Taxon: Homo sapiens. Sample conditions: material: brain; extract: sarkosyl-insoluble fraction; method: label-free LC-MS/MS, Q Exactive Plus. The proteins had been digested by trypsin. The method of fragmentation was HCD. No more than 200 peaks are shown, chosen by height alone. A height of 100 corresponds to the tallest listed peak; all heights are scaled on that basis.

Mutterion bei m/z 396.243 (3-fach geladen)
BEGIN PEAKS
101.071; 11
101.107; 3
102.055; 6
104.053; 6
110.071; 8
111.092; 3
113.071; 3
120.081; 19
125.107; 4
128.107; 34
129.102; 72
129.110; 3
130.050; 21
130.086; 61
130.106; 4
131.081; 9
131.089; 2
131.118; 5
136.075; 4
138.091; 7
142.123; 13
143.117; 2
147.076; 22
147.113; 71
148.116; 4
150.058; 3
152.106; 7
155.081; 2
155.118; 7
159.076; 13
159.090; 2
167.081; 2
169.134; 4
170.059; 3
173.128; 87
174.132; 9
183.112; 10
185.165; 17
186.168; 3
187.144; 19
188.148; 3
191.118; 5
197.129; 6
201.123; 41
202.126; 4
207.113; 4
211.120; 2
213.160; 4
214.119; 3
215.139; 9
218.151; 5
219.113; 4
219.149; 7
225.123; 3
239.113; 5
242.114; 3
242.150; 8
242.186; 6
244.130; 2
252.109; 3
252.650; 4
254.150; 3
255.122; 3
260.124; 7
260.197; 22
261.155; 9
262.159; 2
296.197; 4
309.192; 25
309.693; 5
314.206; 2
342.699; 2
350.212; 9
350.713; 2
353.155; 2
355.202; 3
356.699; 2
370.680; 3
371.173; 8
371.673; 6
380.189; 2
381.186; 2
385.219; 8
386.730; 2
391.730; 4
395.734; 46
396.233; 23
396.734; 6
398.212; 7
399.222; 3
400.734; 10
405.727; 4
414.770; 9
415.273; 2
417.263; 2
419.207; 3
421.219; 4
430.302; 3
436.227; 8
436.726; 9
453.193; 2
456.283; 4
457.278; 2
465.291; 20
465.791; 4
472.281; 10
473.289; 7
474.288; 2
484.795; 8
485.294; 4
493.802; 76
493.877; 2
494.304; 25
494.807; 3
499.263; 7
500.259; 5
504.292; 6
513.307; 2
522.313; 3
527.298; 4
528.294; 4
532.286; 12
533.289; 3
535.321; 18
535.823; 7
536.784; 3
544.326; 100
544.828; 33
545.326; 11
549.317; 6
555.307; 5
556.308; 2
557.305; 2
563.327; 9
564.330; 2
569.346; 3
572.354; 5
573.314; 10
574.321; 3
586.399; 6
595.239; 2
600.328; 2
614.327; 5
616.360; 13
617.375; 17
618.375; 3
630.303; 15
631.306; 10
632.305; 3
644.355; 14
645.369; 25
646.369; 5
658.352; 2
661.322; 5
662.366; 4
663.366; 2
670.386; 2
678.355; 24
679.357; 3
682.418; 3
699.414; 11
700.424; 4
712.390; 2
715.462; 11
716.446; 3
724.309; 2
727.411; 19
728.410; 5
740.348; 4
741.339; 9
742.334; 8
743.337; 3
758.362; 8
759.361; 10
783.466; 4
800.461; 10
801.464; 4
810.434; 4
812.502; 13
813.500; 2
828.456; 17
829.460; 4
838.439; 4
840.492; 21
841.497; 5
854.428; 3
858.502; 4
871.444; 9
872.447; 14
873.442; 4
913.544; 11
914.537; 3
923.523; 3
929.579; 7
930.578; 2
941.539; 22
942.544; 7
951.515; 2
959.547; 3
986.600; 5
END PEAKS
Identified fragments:
- y1 +K, 147.113
- y2 +L, 260.197
- y3++ +I, 187.144
- y4 +G, 430.302
- y5 +R, 586.399
- y7++ +LE, 414.770
- y8 +T, 929.579
- y8++, 465.291
- y9 +G, 986.600
- y9++, 493.802
- y10++ +T, 544.326
- b2 +VT, 201.123
- b5 +GTL, 472.281
- y1-H2O, 129.102
- y1-NH3, 130.086
- y2-H2O, 242.186
- y8-H2O++, 456.283
- y9-H2O++, 484.795
- y10-H2O++, 535.321
- b2-H2O, 183.112
- a2, 173.128
- TGT-H2O internal, 242.114
- TGT internal, 260.124
- K immonium, 101.107
- E immonium, 102.055
- y1-NH3 iso1, 131.089
- y1 iso1, 148.116
- a2 iso1, 174.132
- b2 iso1, 202.126
- y7++ iso1, 415.273
- y8++ iso1, 465.791
- y9-H2O++ iso1, 485.294
- y9++ iso1, 494.304
- y9++ iso2, 494.807
- y10-H2O++ iso1, 535.823
- y10++ iso1, 544.828
- y10++ iso2, 545.326
- y8 iso1, 930.578
Match: VTGTLERGILK (firm, 99%)
Modified residues: none; Formula: C52H95N15O16; Calculated monoisotopic mass: 1185.7081 Da; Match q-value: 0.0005; Organism: Homo sapiens; Residues whose order the peaks leave open: none